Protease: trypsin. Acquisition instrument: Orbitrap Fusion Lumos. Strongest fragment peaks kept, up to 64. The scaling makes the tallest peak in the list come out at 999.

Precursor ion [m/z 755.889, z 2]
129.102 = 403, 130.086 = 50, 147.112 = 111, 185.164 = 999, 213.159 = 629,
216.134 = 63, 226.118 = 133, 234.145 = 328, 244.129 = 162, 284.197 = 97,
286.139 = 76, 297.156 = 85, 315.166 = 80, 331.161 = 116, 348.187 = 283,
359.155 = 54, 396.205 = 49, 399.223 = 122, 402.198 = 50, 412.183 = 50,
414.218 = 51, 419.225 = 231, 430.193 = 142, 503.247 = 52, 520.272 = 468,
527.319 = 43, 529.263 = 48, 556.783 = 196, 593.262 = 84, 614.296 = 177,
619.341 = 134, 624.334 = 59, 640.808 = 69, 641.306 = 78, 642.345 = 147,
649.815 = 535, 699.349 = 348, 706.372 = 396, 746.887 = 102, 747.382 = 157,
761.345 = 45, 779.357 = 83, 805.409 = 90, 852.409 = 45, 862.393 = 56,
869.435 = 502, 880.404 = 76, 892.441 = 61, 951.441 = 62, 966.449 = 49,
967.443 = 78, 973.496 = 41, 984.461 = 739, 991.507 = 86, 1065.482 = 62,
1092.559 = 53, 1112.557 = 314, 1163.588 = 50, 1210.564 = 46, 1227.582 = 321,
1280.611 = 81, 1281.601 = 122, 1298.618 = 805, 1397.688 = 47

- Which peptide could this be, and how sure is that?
  IVADKDYSVTANSK
Estimated probability: 0.99
Other possibilities: -

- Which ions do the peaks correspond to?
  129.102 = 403 y1-H2O, 130.086 = 50 y1-NH3, 147.112 = 111 y1, 185.164 = 999 a2, 213.159 = 629 b2,
216.134 = 63 y2-H2O, 226.118 = 133 unknown, 234.145 = 328 y2, 244.129 = 162 internal DK, 284.197 = 97 b3,
286.139 = 76 internal VAD, 297.156 = 85 unknown, 315.166 = 80 internal ADK, 331.161 = 116 y3-NH3, 348.187 = 283 y3,
359.155 = 54 internal DKD, 396.205 = 49 unknown, 399.223 = 122 b4, 402.198 = 50 y4-NH3, 412.183 = 50 unknown,
414.218 = 51 unknown, 419.225 = 231 y4, 430.193 = 142 internal ADKD, 503.247 = 52 y5-NH3, 520.272 = 468 y5,
527.319 = 43 b5, 529.263 = 48 unknown, 556.783 = 196 y10(2+), 593.262 = 84 unknown, 614.296 = 177 y11(2+),
619.341 = 134 y6, 624.334 = 59 b6-H2O, 640.808 = 69 y12-H2O(2+), 641.306 = 78 y12-NH3(2+), 642.345 = 147 b6,
649.815 = 535 y12(2+), 699.349 = 348 y13(2+), 706.372 = 396 y7, 746.887 = 102 prec-H2O(2+), 747.382 = 157 prec-NH3(2+),
761.345 = 45 unknown, 779.357 = 83 unknown, 805.409 = 90 b7, 852.409 = 45 y8-NH3, 862.393 = 56 unknown,
869.435 = 502 y8, 880.404 = 76 unknown, 892.441 = 61 b8, 951.441 = 62 unknown, 966.449 = 49 y9-H2O,
967.443 = 78 y9-NH3, 973.496 = 41 b9-H2O, 984.461 = 739 y9, 991.507 = 86 b9, 1065.482 = 62 unknown,
1092.559 = 53 b10, 1112.557 = 314 y10, 1163.588 = 50 b11, 1210.564 = 46 y11-NH3, 1227.582 = 321 y11,
1280.611 = 81 y12-H2O, 1281.601 = 122 y12-NH3, 1298.618 = 805 y12, 1397.688 = 47 y13

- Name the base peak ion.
  m/z 185.164 corresponds to a2, i.e. the first 2 residues (IV), charge 1+, minus CO.